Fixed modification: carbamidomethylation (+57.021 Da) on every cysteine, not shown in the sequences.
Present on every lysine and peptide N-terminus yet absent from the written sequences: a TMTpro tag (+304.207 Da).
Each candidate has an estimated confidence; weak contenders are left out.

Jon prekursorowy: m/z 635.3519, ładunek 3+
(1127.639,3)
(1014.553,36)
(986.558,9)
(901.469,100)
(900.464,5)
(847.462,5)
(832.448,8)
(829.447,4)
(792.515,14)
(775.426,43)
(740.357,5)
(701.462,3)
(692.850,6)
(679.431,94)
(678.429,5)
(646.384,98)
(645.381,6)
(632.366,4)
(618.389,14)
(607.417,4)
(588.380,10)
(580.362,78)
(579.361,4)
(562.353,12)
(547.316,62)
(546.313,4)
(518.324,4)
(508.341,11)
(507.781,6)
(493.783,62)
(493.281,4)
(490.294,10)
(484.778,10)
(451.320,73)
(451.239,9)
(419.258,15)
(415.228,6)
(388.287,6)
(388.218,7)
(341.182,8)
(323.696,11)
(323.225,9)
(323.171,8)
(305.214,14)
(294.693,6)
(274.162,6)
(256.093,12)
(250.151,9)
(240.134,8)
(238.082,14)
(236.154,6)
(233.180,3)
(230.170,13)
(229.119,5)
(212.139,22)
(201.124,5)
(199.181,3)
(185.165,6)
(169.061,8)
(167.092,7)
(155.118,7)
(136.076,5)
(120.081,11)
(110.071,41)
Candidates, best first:
#1 NAGVEGS[Phospho]LIVEK [99%]
Mods: phosphorylation on S7; Formula: C68[13C]14H141N16[15N]4O28P; Explained intensity: 62%; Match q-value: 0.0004; Species: Homo sapiens; Neutral mass: 1903.034 Da
Fragment ions:
- y1, 451.320
- y2, 580.362
- y3, 679.431
- y4, 792.515
- b1, 419.258
- b2, 490.294
- b3, 547.316
- b4, 646.384
- b5, 775.426
- b6, 832.448
- y2-H2O, 562.353
- b7-H3PO4, 901.469
- b8-H3PO4, 1014.553
- b9-H3PO4, 1127.639
- a4, 618.389
- internal-VE-CO, 201.124
- internal-VE, 229.119
- tag ion, 305.214

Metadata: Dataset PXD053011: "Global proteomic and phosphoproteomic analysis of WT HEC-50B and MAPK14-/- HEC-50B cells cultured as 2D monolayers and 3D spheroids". The material is from Homo sapiens. Conditions of this sample: strain: HEC-50B; material: cells; time: 12 days culture; extract: phosphopeptides (Fe-NTA enrichment); mixed conditions: wild type and MAPK14 knockout, 2D monolayer and 3D spheroid; fraction: 2. Proteolysis was carried out with trypsin. Fragment spectra were generated by HCD and measured on Orbitrap Exploris 480.